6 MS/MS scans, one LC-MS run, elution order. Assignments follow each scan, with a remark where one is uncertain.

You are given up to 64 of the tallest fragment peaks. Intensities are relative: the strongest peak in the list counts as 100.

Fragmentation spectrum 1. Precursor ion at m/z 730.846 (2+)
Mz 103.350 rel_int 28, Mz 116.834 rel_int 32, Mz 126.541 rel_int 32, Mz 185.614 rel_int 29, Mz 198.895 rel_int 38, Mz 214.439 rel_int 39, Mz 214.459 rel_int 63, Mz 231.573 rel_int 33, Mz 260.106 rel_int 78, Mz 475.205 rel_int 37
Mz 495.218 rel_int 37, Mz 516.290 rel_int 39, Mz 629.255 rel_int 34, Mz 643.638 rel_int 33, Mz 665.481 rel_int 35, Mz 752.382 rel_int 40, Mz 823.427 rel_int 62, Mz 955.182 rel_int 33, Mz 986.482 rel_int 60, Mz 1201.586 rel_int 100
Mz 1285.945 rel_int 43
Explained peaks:
  752.382 y6
  823.427 y7
  986.482 y8
  1201.586 y10
  260.106 b2
  475.205 b4
Top candidate: VC(cam)SQYAAYGEK(cam)K 0.35; alternatively something else 0.65

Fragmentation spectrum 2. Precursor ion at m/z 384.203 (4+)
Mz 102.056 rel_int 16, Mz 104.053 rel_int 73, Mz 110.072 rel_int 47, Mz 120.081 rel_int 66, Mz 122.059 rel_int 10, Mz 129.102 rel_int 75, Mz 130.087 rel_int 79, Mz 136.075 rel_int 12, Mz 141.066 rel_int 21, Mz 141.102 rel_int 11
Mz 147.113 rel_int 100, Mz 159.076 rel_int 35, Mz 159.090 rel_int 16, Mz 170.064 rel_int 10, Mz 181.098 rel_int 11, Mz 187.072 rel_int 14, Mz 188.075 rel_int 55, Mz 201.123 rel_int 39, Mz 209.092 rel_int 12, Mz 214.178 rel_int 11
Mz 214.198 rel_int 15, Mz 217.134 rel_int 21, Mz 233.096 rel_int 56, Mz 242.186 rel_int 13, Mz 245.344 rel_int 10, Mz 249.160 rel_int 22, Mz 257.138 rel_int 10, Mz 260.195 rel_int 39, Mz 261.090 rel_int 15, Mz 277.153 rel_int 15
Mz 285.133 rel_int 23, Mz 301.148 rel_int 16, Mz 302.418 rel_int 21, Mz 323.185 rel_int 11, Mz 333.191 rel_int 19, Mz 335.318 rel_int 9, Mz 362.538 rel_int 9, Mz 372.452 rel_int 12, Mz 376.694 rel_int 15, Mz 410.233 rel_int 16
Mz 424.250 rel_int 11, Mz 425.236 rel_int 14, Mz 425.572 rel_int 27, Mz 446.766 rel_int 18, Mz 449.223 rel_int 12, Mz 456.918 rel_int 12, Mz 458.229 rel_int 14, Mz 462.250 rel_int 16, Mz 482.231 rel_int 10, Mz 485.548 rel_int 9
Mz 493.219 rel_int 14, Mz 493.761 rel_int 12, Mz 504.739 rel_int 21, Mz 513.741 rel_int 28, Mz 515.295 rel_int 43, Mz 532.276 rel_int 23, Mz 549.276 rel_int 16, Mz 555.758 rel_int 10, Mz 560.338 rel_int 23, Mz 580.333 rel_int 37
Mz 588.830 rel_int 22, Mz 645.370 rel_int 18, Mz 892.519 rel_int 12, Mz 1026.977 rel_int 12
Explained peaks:
  147.113 y1
  260.195 y2
  560.338 y5
  249.160 y6^3
  892.519 y7
  446.766 y7^2
  515.295 y8^2
  588.830 y9^2
  425.236 y10^3
  261.090 b2
  129.102 y1-H2O
  130.087 y1-NH3
  242.186 y2-H2O
  233.096 a2
  257.138 FH-CO internal
  285.133 FH internal
  301.148 NSV internal
  333.191 FK(cam) internal
  102.056 E immonium
  104.053 M immonium
  110.072 H immonium
  120.081 F immonium
Top candidate: MEPFHFK(cam)NSVIK 0.85; alternatively something else 0.15
Monoisotopic mass: 1532.7810 Da | Backbone bonds with an ion: 8 of 11 | Protein: Plasma protease C1 inhibitor (SERPING1, P05155) | Position in protein: 310-321

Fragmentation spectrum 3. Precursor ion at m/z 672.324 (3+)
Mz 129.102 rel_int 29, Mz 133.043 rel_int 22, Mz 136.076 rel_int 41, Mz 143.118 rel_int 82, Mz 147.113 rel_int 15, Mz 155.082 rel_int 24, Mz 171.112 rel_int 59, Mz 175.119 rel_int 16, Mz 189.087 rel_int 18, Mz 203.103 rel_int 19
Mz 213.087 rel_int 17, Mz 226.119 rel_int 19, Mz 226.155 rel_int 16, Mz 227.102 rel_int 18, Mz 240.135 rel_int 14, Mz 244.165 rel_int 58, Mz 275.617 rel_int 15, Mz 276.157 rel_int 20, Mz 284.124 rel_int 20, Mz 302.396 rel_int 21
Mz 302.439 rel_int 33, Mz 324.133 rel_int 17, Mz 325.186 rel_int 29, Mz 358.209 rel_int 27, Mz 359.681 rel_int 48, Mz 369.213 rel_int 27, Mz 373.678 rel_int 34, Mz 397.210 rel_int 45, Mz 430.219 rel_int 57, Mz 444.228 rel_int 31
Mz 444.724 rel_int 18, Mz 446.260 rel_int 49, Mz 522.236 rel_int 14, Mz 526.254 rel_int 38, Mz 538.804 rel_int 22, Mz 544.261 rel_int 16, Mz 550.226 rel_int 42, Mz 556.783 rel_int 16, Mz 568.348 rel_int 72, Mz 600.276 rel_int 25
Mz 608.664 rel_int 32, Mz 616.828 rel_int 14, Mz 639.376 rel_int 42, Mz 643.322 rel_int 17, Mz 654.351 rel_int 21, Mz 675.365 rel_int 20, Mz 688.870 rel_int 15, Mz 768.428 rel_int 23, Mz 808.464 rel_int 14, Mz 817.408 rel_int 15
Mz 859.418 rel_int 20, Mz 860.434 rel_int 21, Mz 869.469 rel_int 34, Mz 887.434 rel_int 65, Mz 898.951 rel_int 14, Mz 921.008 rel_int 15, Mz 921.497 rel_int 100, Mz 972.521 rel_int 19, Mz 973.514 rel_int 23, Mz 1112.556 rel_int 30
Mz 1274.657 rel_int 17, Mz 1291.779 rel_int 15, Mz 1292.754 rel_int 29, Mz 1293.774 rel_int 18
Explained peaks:
  175.119 y1
  675.365 y6
  887.434 y8
  444.228 y8^2
  1112.556 y11
  556.783 y11^2
  133.043 C(cam) immonium
Top candidate: VQDGTLC(cam)QPGAPDIC(cam)VAGR picked at isotope +1 0.45; alternatively something else 0.55

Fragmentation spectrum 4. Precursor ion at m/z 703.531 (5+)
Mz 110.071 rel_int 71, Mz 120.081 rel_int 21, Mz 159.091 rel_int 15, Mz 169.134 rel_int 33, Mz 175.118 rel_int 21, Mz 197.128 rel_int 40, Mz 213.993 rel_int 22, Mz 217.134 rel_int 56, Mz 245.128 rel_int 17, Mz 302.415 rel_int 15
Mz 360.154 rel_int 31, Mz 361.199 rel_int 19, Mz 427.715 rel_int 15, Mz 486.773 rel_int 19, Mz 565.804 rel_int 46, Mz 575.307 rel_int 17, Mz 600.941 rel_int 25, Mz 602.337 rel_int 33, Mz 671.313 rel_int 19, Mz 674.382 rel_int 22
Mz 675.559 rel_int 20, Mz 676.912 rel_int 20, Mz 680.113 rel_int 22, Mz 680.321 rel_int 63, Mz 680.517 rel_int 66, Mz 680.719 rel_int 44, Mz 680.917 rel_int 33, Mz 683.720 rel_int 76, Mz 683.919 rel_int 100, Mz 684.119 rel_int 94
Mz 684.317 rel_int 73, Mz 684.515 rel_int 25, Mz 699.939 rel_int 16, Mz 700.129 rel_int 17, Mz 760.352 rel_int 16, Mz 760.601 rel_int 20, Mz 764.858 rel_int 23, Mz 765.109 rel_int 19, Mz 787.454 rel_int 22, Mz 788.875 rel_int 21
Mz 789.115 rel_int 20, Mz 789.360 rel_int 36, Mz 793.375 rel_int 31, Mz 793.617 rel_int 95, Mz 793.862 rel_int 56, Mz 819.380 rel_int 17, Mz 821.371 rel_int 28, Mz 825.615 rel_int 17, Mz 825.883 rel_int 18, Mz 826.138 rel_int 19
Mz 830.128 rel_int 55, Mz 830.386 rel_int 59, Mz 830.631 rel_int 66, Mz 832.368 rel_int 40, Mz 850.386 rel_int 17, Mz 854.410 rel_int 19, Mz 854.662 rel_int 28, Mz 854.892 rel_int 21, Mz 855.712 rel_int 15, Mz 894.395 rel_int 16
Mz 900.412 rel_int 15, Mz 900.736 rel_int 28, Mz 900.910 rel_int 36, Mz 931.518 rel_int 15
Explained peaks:
  175.118 y1
  361.199 y2
  602.337 y4
  787.454 y5
  486.773 y7^2
  565.804 y9^2
  832.368 y14^2
  900.910 y15^2
  600.941 y15^3
  900.412 y24^3
  683.720 y31^5
  197.128 b2
  793.375 b16^2
  680.321 b20^3
  169.134 a2
  699.939 p-H2O^5
  700.129 p-NH3^5
  360.154 PFD internal
  110.071 H immonium
  120.081 F immonium
  159.091 W immonium
  683.919 y31^5 iso1
  684.119 y31^5 iso2
  684.317 y31^5 iso3
Top candidate: VPFDAATLHTSTAMAAQHGMDDDGTGQK(cam)QIWR 0.40; alternatively something else 0.60

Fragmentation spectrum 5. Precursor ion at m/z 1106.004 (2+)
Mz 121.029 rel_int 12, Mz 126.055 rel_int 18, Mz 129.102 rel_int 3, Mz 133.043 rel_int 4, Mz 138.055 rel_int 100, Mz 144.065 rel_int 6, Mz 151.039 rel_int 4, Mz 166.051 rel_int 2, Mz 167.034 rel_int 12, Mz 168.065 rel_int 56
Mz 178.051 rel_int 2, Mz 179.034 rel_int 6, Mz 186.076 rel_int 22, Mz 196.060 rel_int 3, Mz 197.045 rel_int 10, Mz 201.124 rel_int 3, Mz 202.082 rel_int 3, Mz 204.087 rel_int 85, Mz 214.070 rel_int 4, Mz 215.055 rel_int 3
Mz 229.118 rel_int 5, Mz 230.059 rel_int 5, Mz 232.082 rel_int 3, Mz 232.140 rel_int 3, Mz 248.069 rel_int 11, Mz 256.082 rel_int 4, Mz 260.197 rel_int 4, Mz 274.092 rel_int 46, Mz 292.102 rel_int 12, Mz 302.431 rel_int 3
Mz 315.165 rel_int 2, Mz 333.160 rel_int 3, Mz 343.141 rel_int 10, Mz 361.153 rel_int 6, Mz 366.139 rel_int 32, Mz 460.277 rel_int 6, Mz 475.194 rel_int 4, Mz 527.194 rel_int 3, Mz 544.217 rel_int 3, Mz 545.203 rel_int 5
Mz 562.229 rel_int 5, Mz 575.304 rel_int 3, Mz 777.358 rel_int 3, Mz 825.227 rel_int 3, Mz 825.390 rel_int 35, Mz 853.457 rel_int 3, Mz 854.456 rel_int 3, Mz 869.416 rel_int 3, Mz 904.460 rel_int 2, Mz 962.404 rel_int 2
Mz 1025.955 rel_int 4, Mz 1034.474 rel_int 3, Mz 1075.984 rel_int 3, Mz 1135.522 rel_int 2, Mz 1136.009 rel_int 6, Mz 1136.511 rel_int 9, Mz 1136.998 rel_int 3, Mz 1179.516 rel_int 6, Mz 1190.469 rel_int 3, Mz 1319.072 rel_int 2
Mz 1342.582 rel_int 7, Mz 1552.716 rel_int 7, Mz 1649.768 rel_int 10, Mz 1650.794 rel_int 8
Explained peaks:
  260.197 y2
  460.277 y4
  575.304 y5
  904.460 y8
  1179.516 y10
  1342.582 y11
  1552.716 y13
  1649.768 y14
  825.390 y14^2
  248.069 b2
  361.153 b3
  475.194 b4
  562.229 b5
  869.416 b8
  129.102 y1-H2O
  230.059 b2-H2O
  343.141 b3-H2O
  544.217 b5-H2O
  545.203 b5-NH3
  133.043 a1
  333.160 a3
  315.165 SIN internal
Top candidate: C(cam)SINSPPLYC(cam)DSEIDAELK 0.99
Monoisotopic mass: 2209.9871 Da | Backbone bonds with an ion: 11 of 18 | Protein: Vitamin D-binding protein (GC, P02774) | Position in protein: 453-471 | Peptide ends: one end was not made by the enzyme

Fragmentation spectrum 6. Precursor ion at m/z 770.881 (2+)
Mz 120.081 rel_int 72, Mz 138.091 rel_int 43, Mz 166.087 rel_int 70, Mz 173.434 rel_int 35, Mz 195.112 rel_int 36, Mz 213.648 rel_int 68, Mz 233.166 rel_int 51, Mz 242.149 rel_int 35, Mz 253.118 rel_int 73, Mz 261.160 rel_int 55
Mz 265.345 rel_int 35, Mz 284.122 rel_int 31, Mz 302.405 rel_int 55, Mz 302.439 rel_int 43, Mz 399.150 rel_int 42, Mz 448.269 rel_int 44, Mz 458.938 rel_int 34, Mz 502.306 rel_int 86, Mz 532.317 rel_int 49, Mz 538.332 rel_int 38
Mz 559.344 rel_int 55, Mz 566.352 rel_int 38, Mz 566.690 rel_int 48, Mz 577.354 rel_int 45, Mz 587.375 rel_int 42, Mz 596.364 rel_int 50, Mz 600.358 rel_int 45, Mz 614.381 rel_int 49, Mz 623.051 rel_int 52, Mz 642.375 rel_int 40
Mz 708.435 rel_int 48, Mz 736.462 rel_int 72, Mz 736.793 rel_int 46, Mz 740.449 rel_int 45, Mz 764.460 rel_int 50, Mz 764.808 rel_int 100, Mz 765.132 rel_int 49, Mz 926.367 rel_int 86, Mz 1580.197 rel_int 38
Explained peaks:
  166.087 y1
  253.118 y2
  926.367 y9
  261.160 b2
  502.306 b5
  233.166 a2
  242.149 LGA internal
  284.122 PGE internal
  399.150 PGED internal
  120.081 F immonium
Top candidate: LFLGALPGEDSSTSF 0.90
Monoisotopic mass: 1539.7457 Da | Backbone bonds with an ion: 5 of 14 | Protein: Sex hormone-binding globulin (SHBG, P04278) | Position in protein: 347-361 | Peptide ends: one end was not made by the enzyme

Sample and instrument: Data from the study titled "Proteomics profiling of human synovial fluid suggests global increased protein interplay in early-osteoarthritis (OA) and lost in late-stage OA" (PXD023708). The biological source of the sample is Homo sapiens. Sample details: material: synovial fluid; clinical group: knee osteoarthritis. Proteolysis was carried out with trypsin. Setup: Q Exactive HF-X, HCD.